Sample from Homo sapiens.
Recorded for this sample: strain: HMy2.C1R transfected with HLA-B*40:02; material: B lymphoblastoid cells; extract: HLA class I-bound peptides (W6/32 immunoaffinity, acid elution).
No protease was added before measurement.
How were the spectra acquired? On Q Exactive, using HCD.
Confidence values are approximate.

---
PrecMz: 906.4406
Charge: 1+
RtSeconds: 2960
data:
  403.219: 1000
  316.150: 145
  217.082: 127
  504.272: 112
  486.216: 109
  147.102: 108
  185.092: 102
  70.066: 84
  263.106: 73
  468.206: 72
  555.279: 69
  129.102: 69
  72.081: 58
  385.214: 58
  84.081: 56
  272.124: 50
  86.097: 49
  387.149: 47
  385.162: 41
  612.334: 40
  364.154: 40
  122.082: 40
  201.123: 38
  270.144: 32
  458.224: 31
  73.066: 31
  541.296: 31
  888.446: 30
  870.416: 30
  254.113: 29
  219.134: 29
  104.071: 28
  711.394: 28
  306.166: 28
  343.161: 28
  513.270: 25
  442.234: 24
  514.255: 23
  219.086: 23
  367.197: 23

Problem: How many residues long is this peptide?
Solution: Length: 9 residues.

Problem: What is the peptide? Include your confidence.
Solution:
- SEVSTPSSL [high]

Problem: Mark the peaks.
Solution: 219.134: y_2 | 306.166: y_3 | 403.219: y_4 | 217.082: b_2 | 316.150: b_3 | 201.123: y_2-H2O | 486.216: b_5-H2O | 185.092: int. PS | 254.113: int. PSS-H2O | 272.124: int. PSS | 70.066: immonium P | 72.081: immonium V | 86.097: immonium L/I